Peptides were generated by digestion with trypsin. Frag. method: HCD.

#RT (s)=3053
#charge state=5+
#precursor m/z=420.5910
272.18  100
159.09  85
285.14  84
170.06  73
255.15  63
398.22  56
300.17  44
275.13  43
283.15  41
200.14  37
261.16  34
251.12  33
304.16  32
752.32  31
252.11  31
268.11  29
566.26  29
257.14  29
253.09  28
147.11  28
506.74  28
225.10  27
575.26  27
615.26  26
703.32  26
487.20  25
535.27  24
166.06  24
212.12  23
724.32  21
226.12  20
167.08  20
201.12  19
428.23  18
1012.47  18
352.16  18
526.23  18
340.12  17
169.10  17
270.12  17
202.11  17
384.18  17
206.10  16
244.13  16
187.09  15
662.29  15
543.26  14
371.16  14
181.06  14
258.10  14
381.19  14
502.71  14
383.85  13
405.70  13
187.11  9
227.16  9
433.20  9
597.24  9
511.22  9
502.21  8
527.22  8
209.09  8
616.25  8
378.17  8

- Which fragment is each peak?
  - 147.11: y1
- 261.16: y2
- 398.22: y3
- 535.27: y4
- 405.70: y6^2
- 1012.47: y8
- 506.74: y8^2
- 575.26: y9^2
- 383.85: y9^3
- 300.17: b2
- 428.23: b3
- 543.26: b4
- 244.13: y2-NH3
- 381.19: y3-NH3
- 566.26: y9-H2O^2
- 526.23: b4-NH3
- 272.18: a2
- 340.12: HSD internal
- 487.20: FHSD internal
- 159.09: imm. W
- 384.18: y9^3 M+1

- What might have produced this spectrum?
  WLQDEMFHSDFQHHNK - 99%

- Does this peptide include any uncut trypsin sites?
  No site was missed.

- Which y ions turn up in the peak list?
  y1, y2, y3, y4, y6, y8 and y9.

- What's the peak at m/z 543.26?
  What appears at m/z 543.26 is b4, namely the first 4 residues (WLQD), charge 1+.

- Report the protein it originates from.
  Cytoskeleton-associated protein 5 (CKAP5, Q14008), residues 1207 to 1222.